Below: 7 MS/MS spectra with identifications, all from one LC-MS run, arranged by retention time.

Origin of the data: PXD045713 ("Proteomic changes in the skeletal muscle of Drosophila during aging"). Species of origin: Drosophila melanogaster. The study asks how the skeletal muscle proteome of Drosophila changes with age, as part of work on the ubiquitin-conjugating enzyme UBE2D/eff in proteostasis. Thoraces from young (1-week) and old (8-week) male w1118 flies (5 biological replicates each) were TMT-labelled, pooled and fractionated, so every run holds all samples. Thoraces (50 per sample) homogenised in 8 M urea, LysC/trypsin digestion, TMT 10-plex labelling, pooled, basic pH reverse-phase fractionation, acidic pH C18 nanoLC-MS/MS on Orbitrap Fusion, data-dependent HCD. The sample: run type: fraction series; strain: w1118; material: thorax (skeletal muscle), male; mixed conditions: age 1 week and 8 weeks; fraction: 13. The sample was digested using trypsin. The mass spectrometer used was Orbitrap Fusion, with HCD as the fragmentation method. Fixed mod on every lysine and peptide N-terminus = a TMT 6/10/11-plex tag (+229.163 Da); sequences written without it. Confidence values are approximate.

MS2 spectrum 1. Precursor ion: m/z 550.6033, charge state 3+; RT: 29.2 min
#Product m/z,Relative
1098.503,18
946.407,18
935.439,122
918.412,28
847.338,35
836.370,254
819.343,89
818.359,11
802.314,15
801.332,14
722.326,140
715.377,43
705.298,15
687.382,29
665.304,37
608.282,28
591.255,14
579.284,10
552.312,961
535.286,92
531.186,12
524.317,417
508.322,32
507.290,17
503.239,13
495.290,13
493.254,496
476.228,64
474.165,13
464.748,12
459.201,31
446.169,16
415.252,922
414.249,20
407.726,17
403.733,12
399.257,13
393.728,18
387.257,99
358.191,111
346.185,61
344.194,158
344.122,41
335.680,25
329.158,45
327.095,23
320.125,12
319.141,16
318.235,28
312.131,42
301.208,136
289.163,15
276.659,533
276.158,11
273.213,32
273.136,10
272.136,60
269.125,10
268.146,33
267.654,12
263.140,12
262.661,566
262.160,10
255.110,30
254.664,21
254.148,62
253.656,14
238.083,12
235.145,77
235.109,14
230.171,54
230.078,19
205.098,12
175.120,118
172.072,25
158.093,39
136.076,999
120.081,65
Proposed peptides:
  ANHYVNGGDFGNR, near certain, 99%
Intensity explained: 83% | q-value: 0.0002 | Organism: Drosophila melanogaster | Observed mass: 1648.788 Da
Assignments: 120.08: F immonium | 136.08: Y immonium | 158.09: y1-NH3 | 172.07: internal NG | 175.12: y1 | 205.10: internal FG | 230.08: internal GGD | 230.17: cleaved tag | 235.15: internal YV-CO | 263.14: internal YV | 267.65: b3-H2O 2+ | 268.15: b3-NH3 2+ | 272.14: y2-NH3 | 273.21: a1 | 276.66: b3 2+ | 289.16: y2 | 301.21: b1 | 319.14: internal FGN | 320.13: internal GDF | 329.16: y3-NH3 | 344.12: internal NGGD | 346.19: y3 | 358.19: b4 2+ | 387.26: a2 | 407.73: b5 2+ | 415.25: b2 | 464.75: b6 2+ | 476.23: y4-NH3 | 493.25: y4 | 524.32: a3 | 535.29: b3-NH3 | 552.31: b3 | 579.28: b9 2+ | 591.26: y5-NH3 | 608.28: y5 | 665.30: y6 | 687.38: a4 | 705.30: y7-NH3 | 715.38: b4 | 722.33: y7 | 818.36: y8-H2O | 819.34: y8-NH3 | 836.37: y8 | 918.41: y9-NH3 | 935.44: y9 | 1098.50: y10

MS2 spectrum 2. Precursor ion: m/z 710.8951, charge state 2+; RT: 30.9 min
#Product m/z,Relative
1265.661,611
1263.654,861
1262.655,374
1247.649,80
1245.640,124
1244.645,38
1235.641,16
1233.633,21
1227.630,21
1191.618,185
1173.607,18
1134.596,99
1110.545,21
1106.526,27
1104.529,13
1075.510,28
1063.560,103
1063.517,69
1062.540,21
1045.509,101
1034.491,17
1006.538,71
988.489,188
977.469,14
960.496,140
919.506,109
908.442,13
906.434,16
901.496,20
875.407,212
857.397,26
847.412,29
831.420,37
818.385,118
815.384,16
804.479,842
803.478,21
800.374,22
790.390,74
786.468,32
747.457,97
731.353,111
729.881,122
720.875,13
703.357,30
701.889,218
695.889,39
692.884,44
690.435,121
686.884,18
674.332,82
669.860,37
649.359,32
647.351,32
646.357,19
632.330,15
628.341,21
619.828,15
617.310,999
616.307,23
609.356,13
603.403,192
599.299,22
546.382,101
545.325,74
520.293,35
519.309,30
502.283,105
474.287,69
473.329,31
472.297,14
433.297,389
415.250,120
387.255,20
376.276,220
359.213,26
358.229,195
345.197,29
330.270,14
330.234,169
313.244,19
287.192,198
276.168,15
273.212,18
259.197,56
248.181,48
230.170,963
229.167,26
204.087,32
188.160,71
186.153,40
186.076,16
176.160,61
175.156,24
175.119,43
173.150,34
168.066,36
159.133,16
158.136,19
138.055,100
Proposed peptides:
  GAGSDGGSGLGK, near certain, 99%
Intensity explained: 63% | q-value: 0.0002 | Organism: Drosophila melanogaster | Observed mass: 1419.776 Da
Assignments: 230.17: cleaved tag | 259.20: a1 | 287.19: b1 | 330.23: a2 | 358.23: b2 | 376.28: y1 | 387.26: a3 | 415.25: b3 | 433.30: y2 | 474.29: a4 | 502.28: b4 | 546.38: y3 | 599.30: b5-H2O | 603.40: y4 | 617.31: b5 | 674.33: b6 | 690.44: y5 | 701.89: prec-H2O 2+ | 703.36: a7 | 731.35: b7 | 747.46: y6 | 786.47: y7-H2O | 790.39: a8 | 800.37: b8-H2O | 804.48: y7 | 818.39: b8 | 847.41: a9 | 857.40: b9-H2O | 875.41: b9 | 901.50: y8-H2O | 919.51: y8 | 960.50: a10 | 988.49: b10 | 1006.54: y9 | 1045.51: b11 | 1063.56: y10 | 1134.60: y11

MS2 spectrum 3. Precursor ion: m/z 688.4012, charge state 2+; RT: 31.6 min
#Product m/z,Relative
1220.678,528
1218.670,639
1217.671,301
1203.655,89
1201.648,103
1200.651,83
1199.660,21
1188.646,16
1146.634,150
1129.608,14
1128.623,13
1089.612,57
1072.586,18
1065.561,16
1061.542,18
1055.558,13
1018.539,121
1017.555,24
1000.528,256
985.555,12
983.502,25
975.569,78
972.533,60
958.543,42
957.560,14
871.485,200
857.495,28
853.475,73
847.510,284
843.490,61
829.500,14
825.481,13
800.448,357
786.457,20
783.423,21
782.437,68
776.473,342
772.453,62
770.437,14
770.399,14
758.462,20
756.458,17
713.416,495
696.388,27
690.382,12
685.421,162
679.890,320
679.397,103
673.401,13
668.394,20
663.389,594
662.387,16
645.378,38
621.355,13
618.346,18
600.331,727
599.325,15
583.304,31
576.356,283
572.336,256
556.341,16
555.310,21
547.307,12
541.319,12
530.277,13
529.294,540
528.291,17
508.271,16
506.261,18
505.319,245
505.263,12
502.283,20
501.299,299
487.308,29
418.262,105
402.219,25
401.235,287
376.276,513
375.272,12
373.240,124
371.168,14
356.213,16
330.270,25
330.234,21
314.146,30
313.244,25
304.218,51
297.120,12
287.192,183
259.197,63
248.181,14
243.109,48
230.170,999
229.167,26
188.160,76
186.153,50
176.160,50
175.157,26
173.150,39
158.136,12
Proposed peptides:
  GNQALSAEK, near certain, 99%
Intensity explained: 73% | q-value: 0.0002 | Organism: Drosophila melanogaster | Observed mass: 1374.788 Da
Assignments: 230.17: cleaved tag | 243.11: internal NQ | 259.20: a1 | 287.19: b1 | 314.15: internal NQA | 373.24: a2 | 376.28: y1 | 401.24: b2 | 487.31: y2-H2O | 501.30: a3 | 505.32: y2 | 529.29: b3 | 572.34: a4 | 576.36: y3 | 583.30: b4-NH3 | 600.33: b4 | 645.38: y4-H2O | 663.39: y4 | 679.40: prec-H2O 2+ | 679.89: prec-NH3 2+ | 685.42: a5 | 696.39: b5-NH3 | 713.42: b5 | 758.46: y5-H2O | 772.45: a6 | 776.47: y5 | 782.44: b6-H2O | 783.42: b6-NH3 | 800.45: b6 | 829.50: y6-H2O | 843.49: a7 | 847.51: y6 | 853.48: b7-H2O | 871.49: b7 | 957.56: y7-H2O | 958.54: y7-NH3 | 972.53: a8 | 975.57: y7 | 983.50: b8-NH3 | 1000.53: b8 | 1072.59: y8-NH3 | 1089.61: y8

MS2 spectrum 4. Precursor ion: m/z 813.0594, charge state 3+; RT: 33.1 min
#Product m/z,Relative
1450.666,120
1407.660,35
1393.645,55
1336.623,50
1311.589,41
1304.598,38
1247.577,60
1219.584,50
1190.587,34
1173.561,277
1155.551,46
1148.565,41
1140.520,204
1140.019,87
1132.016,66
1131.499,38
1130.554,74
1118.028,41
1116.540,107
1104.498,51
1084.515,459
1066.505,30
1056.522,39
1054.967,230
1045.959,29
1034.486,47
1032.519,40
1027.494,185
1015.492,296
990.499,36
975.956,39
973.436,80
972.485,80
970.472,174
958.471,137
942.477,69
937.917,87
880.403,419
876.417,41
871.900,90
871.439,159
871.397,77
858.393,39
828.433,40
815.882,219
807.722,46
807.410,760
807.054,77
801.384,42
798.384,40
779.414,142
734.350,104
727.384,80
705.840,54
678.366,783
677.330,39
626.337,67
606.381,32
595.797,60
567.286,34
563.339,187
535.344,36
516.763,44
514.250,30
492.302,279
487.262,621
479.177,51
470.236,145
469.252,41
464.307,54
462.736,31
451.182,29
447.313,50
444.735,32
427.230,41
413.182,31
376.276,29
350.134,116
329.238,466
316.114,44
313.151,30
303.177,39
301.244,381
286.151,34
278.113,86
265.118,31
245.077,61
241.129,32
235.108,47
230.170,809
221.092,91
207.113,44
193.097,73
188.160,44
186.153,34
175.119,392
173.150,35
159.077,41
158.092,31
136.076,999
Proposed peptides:
  VYADEYGGYGTGSGSTRPSQR, near certain, 99%
Intensity explained: 88% | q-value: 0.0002 | Observed mass: 2436.156 Da
Assignments: 136.08: Y immonium | 158.09: y1-NH3 | 159.08: internal GT | 175.12: y1 | 193.10: internal YG-CO | 207.11: internal YA-CO | 221.09: internal YG | 230.17: cleaved tag | 235.11: internal YA | 245.08: internal DE | 278.11: internal YGG | 286.15: y2-NH3 | 301.24: a1 | 303.18: y2 | 313.15: internal PSQ | 316.11: internal ADE | 329.24: b1 | 350.13: internal YAD | 444.74: y8 2+ | 464.31: a2 | 469.25: y4-H2O | 470.24: y4-NH3 | 479.18: internal YADE | 487.26: y4 | 492.30: b2 | 516.76: y10 2+ | 535.34: a3 | 563.34: b3 | 567.29: y11 2+ | 595.80: y12 2+ | 626.34: y5-NH3 | 677.33: y13 2+ | 678.37: b4 | 705.84: y14 2+ | 727.38: y6-NH3 | 734.35: y15 2+ | 779.41: a5 | 807.05: prec-H2O 3+ | 807.41: b5 | 815.88: y16 2+ | 871.40: y17-H2O 2+ | 871.44: y8-NH3 | 871.90: y17-H2O 2+ isotope | 880.40: y17 2+ | 937.92: y18 2+ | 942.48: a6 | 958.47: y9-NH3 | 970.47: b6 | 973.44: y19 2+ | 975.96: b17 2+ | 1015.49: y10-NH3 | 1027.49: b7 | 1032.52: y10 | 1045.96: y20-H2O 2+ | 1054.97: y20 2+ | 1056.52: a8 | 1066.51: b8-H2O | 1084.52: b8 | 1116.54: y11-NH3 | 1173.56: y12-NH3 | 1190.59: y12 | 1219.58: a9 | 1247.58: b9 | 1304.60: b10 | 1336.62: y13-NH3 | 1393.65: y14-NH3 | 1450.67: y15-NH3

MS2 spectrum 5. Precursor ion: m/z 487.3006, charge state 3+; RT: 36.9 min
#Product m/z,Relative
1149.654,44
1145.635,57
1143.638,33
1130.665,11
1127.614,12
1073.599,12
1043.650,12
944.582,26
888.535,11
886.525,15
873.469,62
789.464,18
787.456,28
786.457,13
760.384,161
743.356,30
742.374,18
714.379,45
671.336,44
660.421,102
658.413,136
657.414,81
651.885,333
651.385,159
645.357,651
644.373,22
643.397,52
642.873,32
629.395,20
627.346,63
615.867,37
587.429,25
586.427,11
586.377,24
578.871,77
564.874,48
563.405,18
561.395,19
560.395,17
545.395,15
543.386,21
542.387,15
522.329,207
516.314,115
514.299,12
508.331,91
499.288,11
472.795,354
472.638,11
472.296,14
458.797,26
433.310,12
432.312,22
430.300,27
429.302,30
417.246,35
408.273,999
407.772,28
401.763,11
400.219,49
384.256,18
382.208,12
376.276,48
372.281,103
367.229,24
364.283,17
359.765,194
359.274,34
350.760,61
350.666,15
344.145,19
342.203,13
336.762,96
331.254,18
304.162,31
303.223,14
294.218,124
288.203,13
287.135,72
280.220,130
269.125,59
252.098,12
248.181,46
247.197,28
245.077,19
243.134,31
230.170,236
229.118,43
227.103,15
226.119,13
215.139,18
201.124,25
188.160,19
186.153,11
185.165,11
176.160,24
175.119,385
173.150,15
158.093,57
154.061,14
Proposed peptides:
  KLDEVIER, near certain, 99%
Intensity explained: 60% | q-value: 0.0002 | Observed mass: 1458.880 Da
Assignments: 158.09: y1-NH3 | 175.12: y1 | 201.12: internal LD-CO | 215.14: internal IE-CO | 229.12: internal LD | 230.17: cleaved tag | 243.13: internal IE | 245.08: internal DE | 287.14: y2-NH3 | 294.22: b1 2+ | 304.16: y2 | 342.20: internal EVI | 344.15: internal DEV | 350.76: b2 2+ | 400.22: y3-NH3 | 408.27: b3 2+ | 417.25: y3 | 472.80: b4 2+ | 499.29: y4-NH3 | 516.31: y4 | 522.33: b5 2+ | 578.87: b6 2+ | 587.43: b1 | 627.35: y5-H2O | 643.40: b7 2+ | 645.36: y5 | 742.37: y6-H2O | 743.36: y6-NH3 | 760.38: y6 | 873.47: y7 | 944.58: b4 | 1043.65: b5

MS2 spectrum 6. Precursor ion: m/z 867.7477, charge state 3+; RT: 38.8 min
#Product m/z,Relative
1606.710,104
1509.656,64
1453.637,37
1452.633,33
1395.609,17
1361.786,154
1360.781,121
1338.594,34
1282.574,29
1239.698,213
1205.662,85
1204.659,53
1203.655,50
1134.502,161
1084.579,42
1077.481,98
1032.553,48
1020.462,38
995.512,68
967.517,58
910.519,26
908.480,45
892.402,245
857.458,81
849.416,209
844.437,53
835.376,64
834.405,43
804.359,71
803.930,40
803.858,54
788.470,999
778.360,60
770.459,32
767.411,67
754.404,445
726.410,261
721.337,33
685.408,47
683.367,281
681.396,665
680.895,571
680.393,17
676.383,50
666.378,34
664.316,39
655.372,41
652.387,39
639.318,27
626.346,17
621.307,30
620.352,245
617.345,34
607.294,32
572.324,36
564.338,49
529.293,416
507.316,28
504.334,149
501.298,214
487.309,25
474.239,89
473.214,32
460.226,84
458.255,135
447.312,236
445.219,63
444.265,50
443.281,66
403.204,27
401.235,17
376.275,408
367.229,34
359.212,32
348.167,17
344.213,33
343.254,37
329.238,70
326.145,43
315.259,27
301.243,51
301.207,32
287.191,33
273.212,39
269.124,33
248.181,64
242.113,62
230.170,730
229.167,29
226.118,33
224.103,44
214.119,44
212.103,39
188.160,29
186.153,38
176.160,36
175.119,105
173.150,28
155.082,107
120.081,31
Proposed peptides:
  GGGGAPGAPGSPGGGGFGGQGGGGGFGGGGGR, very likely, 90%
Intensity explained: 43% | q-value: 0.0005 | Observed mass: 2600.221 Da
Assignments: 120.08: F immonium | 175.12: y1 | 212.10: internal PGG | 224.10: internal PGS-H2O | 226.12: internal GAP | 230.17: cleaved tag | 242.11: internal PGS | 269.12: internal PGGG | 287.19: b1 | 326.15: internal PGGGG | 344.21: b2 | 401.24: b3 | 403.20: y5 | 458.26: b4 | 460.23: y6 | 473.21: internal PGGGGF | 501.30: a5 | 529.29: b5 | 607.29: y7 | 626.35: b6 | 655.37: a7 | 664.32: y8 | 683.37: b7 | 721.34: y9 | 726.41: a8 | 754.40: b8 | 778.36: y10 | 803.86: y21 2+ | 804.36: y21 2+ isotope | 835.38: y11 | 892.40: y12 | 908.48: b10 | 967.52: a11 | 995.51: b11 | 1020.46: y13 | 1077.48: y14 | 1134.50: y15 | 1338.59: y17 | 1395.61: y18 | 1452.63: y19 | 1453.64: y19 isotope | 1509.66: y20 | 1606.71: y21

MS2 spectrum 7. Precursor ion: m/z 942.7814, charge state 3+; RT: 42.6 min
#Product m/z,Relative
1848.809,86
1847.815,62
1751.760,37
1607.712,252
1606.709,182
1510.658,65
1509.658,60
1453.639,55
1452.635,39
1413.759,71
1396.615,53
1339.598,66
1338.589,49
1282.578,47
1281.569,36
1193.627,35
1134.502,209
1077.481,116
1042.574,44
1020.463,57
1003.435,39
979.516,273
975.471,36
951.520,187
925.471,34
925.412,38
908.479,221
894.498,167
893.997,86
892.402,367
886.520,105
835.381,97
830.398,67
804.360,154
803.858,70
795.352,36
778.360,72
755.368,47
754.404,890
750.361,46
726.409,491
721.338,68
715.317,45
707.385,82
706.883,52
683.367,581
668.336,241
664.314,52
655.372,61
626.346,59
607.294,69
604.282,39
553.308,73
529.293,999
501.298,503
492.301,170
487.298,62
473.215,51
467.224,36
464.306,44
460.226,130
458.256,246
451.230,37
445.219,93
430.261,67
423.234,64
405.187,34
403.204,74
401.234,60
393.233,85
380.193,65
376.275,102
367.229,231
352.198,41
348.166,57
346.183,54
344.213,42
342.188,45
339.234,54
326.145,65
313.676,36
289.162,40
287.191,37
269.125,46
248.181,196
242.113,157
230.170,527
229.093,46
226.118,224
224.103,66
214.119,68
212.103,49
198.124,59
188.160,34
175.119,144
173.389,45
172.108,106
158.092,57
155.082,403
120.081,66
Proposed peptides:
  GGGGAPGAPGAPGSPGGGGFGGQGGGGGFGGGGGR, near certain, 99%
Intensity explained: 75% | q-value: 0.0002 | Observed mass: 2825.322 Da
Assignments: 120.08: F immonium | 155.08: internal PG | 158.09: y1-NH3 | 175.12: y1 | 212.10: internal PGG | 224.10: internal PGS-H2O | 226.12: internal GAP | 229.09: internal GGGG | 230.17: cleaved tag | 242.11: internal PGS | 269.13: internal PGGG | 287.19: b1 | 289.16: y3 | 326.15: internal PGGGG | 344.21: b2 | 346.18: y4 | 380.19: internal PGAPG | 401.23: b3 | 403.20: y5 | 430.26: a4 | 451.23: internal PGAPGA | 458.26: b4 | 460.23: y6 | 467.22: internal PGAPGS | 473.22: internal PGGGGF | 501.30: a5 | 529.29: b5 | 607.29: y7 | 626.35: b6 | 655.37: a7 | 664.31: y8 | 683.37: b7 | 721.34: y9 | 726.41: a8 | 754.40: b8 | 778.36: y10 | 795.35: y21-NH3 2+ | 803.86: y21 2+ | 835.38: y11 | 892.40: y12 | 908.48: b10 | 951.52: a11 | 979.52: b11 | 1003.44: y13-NH3 | 1020.46: y13 | 1077.48: y14 | 1134.50: y15 | 1281.57: y16 | 1282.58: y16 isotope | 1338.59: y17 | 1339.60: y17 isotope | 1452.64: y19 | 1453.64: y19 isotope | 1509.66: y20 | 1510.66: y20 isotope | 1606.71: y21 | 1607.71: y21 isotope | 1847.82: y24 | 1848.81: y24 isotope